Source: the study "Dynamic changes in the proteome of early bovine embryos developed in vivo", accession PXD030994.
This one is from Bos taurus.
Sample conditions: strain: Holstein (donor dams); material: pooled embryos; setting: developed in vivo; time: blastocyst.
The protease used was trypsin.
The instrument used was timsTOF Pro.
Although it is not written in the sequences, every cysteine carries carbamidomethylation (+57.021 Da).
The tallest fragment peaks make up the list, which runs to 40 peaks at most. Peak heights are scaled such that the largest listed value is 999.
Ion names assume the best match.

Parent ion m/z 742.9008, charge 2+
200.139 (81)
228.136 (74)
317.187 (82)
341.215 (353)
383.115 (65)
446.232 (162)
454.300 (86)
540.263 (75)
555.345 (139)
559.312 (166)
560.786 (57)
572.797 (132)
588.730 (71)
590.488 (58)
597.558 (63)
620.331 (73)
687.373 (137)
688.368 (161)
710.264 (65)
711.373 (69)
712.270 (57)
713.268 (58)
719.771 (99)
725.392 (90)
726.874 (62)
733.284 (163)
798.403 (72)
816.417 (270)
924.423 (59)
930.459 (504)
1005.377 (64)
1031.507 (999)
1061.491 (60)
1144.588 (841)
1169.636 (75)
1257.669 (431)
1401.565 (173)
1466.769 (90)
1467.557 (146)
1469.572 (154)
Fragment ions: y3+ +AAR = 317.19 | y4+ +E = 446.23 | y5+ +L = 559.31 | y6+ +Q = 687.37 | y7+ +E = 816.42 | y8+ +N = 930.46 | y9+ +T = 1031.51 | y10+ +L = 1144.59 | y10++ = 572.80 | y11+ +L = 1257.67 | b2+ +NI = 228.14 | b3+ +L = 341.22 | b4+ +L = 454.30 | b5+ +T = 555.35 | y7-H2O+ = 798.40 | y11-H2O++ = 620.33 | a2+ = 200.14
Interpretation: NILLTNEQLEAAR [0.99]
Mass error: -8.4 ppm; Bond coverage: 9 of 12; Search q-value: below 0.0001; Residues whose order the peaks leave open: N1-I2, A11-R13